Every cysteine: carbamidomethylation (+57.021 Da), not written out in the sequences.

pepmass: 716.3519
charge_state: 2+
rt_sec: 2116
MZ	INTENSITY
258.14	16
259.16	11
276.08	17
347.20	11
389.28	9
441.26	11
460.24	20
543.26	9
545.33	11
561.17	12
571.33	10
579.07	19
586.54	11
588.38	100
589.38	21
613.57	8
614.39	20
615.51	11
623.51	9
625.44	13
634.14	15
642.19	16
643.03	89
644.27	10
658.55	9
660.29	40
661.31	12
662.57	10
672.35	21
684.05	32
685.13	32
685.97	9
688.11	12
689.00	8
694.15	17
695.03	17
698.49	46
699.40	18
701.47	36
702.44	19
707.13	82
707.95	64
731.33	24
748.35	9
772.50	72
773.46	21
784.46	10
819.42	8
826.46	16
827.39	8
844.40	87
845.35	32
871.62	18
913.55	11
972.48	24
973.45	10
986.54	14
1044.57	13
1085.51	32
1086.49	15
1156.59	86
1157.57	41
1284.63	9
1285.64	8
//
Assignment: DSDQDVALKLAQE [almost certain, 99%]
Chemical formula: C59H98N16O25; Monoisotopic mass: 1430.6889 Da; Mass error: +0.2 ppm; Explained intensity: 66%; Bond coverage: 9 of 12; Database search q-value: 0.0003
Explained peaks: y2-H2O (258.14) | y2 (276.08) | y3 (347.20) | y4 (460.24) | b5-H2O or b10++ (543.26) | b5 (561.17) | y5-NH3 (571.33) | y5 (588.38) | y5 13C (589.38) | b6-H2O (642.19) | b12++ (643.03) | b6 (660.29) | b6 13C (661.31) | y6 (701.47) | y6 13C (702.44) | p-H2O++ (707.13) | b7 (731.33) | y7 (772.50) | y7 13C (773.46) | b8-H2O (826.46) | b8 (844.40) | b8 13C (845.35) | y8 (871.62) | b9 (972.48) | b9 13C (973.45) | y9 (986.54) | b10 (1085.51) | b10 13C (1086.49) | b11 (1156.59) | b11 13C (1157.57) | b12 (1284.63) | b12 13C (1285.64)

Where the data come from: Sample details: run type: standard; material: synthetic tryptic peptide pool. Fragment spectra were generated by CID and measured on Orbitrap Fusion ETD. Fragments were measured at unit resolution, so match them within 0.5 m/z. The sample consists of synthetic peptides.